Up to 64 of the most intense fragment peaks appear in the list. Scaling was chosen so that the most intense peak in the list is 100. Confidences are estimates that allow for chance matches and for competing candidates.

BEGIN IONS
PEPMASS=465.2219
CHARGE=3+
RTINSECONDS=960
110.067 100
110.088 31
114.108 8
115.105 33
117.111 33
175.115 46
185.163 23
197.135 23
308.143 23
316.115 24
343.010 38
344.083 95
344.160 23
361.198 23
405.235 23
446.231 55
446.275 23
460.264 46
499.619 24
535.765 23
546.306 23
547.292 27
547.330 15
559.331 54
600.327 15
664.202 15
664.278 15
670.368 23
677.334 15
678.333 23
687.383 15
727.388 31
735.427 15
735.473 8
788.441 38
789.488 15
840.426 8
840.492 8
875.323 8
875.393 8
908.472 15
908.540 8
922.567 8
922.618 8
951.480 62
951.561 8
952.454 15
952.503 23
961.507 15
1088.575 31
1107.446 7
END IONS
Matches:
  VC(+45.99)GHYTQVVWR, probability 0.99
PTMs: methylthio (MMTS) blocking on C2 | Backbone bonds with an ion: 8 of 10 | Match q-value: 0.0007 | Measured neutral mass: 1392.644 Da | Stretches of unproven order: V1-G3
Interpreted peaks: 175.115 [y_1+], 361.198 [y_2+], 460.264 [y_3+], 559.331 [y_4+], 687.383 [y_5+], 788.441 [y_6+], 951.480 [y_7+], 1088.575 [y_8+], 344.160 [y_2-NH3+], 670.368 [y_5-NH3+], 535.765 [y_8-H2O++], 344.083 [int. C(+45.99)GH]

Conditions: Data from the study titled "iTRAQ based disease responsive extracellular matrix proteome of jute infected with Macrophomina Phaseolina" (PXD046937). The material is from Corchorus olitorius. The study asks how the extracellular matrix (cell wall) proteome of jute seedlings changes over time after infection with the stem rot fungus Macrophomina phaseolina. An uninfected control and samples taken at 24, 48 and 96 hours post infection were labelled with iTRAQ 4-plex, pooled, split by SCX into eight fractions and analysed by LC-MS/MS, with four biological replicates described. Sample conditions: run type: fraction series; material: seedling extracellular matrix; extract: CaCl2-extracted cell wall proteins; itraq mix: uninfected control (114), Macrophomina phaseolina infected 24 h (115), 48 h (116), 96 h (117); fraction: SCX fraction 8. For digestion, trypsin was used. What were the spectra measured on? TripleTOF 6600.